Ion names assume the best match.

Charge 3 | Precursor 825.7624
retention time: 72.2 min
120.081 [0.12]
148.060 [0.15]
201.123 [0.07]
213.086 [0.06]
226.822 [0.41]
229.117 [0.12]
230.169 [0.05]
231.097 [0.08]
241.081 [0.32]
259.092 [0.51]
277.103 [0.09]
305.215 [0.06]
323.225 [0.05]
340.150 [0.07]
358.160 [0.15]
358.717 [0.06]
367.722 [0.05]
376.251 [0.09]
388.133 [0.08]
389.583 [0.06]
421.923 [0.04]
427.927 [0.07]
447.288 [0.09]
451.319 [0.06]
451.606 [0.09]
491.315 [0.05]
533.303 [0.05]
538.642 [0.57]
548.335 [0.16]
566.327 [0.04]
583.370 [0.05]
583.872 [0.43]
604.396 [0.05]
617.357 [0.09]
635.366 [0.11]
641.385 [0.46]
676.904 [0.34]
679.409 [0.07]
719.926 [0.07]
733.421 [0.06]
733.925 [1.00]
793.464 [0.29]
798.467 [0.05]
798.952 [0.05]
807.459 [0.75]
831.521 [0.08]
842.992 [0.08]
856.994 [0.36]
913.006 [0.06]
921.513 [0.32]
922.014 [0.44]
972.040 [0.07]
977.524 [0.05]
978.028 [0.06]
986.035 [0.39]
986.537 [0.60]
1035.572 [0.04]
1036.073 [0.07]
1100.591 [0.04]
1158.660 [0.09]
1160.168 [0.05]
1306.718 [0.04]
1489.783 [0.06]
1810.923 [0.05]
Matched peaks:
- immonium F, 120.081
- y1, 148.060
- VE-CO internal, 201.123
- VE internal, 229.117
- y2-H2O, 259.092
- y2, 277.103
- whole tag, 305.215
- VEE-H2O internal, 340.150
- VEE internal, 358.160
- b1, 376.251
- y3-H2O, 388.133
- b2, 447.288
- b3, 548.335
- b6(2+), 583.872
- b4-H2O, 617.357
- b4, 635.366
- b7(2+), 641.385
- b8(2+), 676.904
- b9(2+), 733.925
- b10-NH3(2+), 798.952
- b10(2+), 807.459
- b11(2+), 856.994
- b12-NH3(2+), 913.006
- b12(2+), 921.513
- b12(2+)+i, 922.014
- b13-NH3(2+), 977.524
- b13-NH3(2+)+i, 978.028
- b13(2+), 986.035
- b13(2+)+i, 986.537
- b14(2+), 1035.572
- b14(2+)+i, 1036.073
Peptide call: [+304.2071]-AATSVK[+304.2071]DANFVEEVEEE, 99%
Modified residues: a TMTpro tag on the N-terminus and a TMTpro tag on K6; Calculated monoisotopic mass: 2474.2674 Da; Explained intensity: 69%; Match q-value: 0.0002; Order not shown by the fragments: V5-K6

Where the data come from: Digestion was done with trypsin. The peptides were measured on Orbitrap Fusion Lumos.